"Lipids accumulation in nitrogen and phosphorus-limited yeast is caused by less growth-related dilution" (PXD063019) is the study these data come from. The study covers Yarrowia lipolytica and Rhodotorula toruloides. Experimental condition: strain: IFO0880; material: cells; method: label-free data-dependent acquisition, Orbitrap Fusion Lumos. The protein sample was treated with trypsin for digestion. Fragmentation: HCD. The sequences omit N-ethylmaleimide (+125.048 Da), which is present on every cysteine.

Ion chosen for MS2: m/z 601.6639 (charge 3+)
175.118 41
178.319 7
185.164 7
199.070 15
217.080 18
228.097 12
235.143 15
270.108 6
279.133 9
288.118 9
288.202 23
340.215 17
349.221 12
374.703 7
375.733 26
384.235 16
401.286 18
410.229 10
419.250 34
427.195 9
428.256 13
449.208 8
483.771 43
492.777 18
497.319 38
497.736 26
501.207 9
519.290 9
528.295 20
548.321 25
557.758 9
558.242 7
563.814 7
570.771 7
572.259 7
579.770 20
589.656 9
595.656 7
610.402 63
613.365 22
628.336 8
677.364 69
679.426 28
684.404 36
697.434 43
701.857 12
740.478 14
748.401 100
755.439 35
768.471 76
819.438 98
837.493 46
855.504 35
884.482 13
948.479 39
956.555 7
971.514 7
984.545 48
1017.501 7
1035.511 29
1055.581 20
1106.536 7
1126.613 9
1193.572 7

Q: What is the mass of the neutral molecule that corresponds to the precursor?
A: Using (m/z − 1.00728) × 3, the mass is 1801.970 Da.

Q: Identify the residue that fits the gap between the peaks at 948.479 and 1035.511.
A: The gap comes to 87.032. The residue that fits is serine (S), residue mass 87.032.

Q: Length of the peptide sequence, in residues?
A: Residue count: 16.

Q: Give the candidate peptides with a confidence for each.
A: RQVILSASEAAEM[Oxidation]ILR
Match confidence: 99%

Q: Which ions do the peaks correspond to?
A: 175.118 (y1); 288.202 (y2); 401.286 (y3); 548.321 (y4); 677.364 (y5); 748.401 (y6); 374.703 (y6(2+)); 819.438 (y7); 948.479 (y8); 1035.511 (y9); 1193.572 (y11); 384.235 (b3); 497.319 (b4); 610.402 (b5); 697.434 (b6); 349.221 (b6(2+)); 768.471 (b7); 855.504 (b8); 428.256 (b8(2+)); 984.545 (b9); 492.777 (b9(2+)); 1055.581 (b10); 528.295 (b10(2+)); 1126.613 (b11); 563.814 (b11(2+)); 628.336 (b12(2+)); 701.857 (b13(2+)); 613.365 (y5-CH4SO); 684.404 (y6-CH4SO); 755.439 (y7-CH4SO); 884.482 (y8-CH4SO); 971.514 (y9-CH4SO); 1017.501 (y9-H2O); 679.426 (b6-H2O); 340.215 (b6-H2O(2+)); 375.733 (b7-H2O(2+)); 837.493 (b8-H2O); 419.250 (b8-H2O(2+)); 483.771 (b9-H2O(2+)); 519.290 (b10-H2O(2+)); 740.478 (a7); 956.555 (a9); 595.656 (prec-H2O(3+)); 199.070 (int. SE-H2O); 217.080 (int. SE); 270.108 (int. ASE-H2O); 288.118 (int. ASE)